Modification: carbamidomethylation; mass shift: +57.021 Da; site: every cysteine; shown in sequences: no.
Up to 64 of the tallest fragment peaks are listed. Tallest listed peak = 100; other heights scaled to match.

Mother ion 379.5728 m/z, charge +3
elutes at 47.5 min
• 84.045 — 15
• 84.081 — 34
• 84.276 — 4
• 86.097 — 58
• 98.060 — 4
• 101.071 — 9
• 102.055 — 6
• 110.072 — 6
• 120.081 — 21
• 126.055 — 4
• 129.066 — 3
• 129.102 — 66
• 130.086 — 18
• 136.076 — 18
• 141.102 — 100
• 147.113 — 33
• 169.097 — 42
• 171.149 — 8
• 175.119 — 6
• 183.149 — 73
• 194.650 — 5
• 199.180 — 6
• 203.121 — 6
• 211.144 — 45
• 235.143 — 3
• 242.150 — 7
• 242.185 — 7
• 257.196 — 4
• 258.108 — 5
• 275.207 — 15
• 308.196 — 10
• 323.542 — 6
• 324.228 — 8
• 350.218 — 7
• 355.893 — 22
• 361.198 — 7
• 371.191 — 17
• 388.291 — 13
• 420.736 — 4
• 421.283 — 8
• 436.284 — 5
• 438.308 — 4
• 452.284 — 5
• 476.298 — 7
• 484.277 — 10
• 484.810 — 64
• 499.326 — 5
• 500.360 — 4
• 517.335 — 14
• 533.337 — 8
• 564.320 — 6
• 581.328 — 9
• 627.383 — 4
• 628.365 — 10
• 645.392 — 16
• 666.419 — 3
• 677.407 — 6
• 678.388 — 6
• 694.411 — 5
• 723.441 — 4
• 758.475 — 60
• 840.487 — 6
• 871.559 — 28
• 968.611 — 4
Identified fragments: a2 (141.102), int(PL-CO) (183.149), y1-H2O (129.102), y8^2+ (484.810), y6 (758.475), imm. L/I (86.097), int(PL) (211.144), b2 (169.097), imm. K-NH3 (84.081), y1 (147.113), y7 (871.559), y9^3+ (355.893), y1-NH3 (130.086), int(LQE) (371.191), y5 (645.392), y2 (275.207), imm. E-H2O (84.045), y4 (517.335), y3 (388.291), y5-NH3 (628.365), int(LLQE) (484.277), int(PPL) (308.196), int(PLLQE) (581.328), imm. Q (101.071), y9^2+ (533.337), int(PLL) (324.228), int(PPLL) (421.283), int(LQ) (242.150), int(LK) (242.185), y8-NH3^2+ (476.298), imm. E (102.055), y8^3+ (323.542), int(PLLQEL) (694.411), int(QE) (258.108), int(PLLQ) (452.284), y7^2+ (436.284), y4-H2O (499.326), y3^2+ (194.650), y5-H2O (627.383), y2-H2O (257.196), y8 (968.611)
Best candidate: APPLLQELKK, probability 99%
Calculated mass: 1135.6965 Da; Bond coverage: 9 of 9; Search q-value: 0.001; Cleavage: one end was not made by the enzyme

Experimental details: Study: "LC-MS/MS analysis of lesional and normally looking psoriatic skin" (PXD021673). Sample from Homo sapiens. Punch biopsies homogenised in liquid nitrogen, SDC lysis with TCEP/chloroacetamide, trypsin digestion, SDB-RPS StageTip cleanup; nano-LC on C18 column (55 min gradient), Q Exactive Plus DDA with HCD, label-free MaxQuant quantification. Recorded for this sample: material: healthy skin; clinical group: healthy volunteer. Digestion: trypsin. Precursor fragmentation: HCD.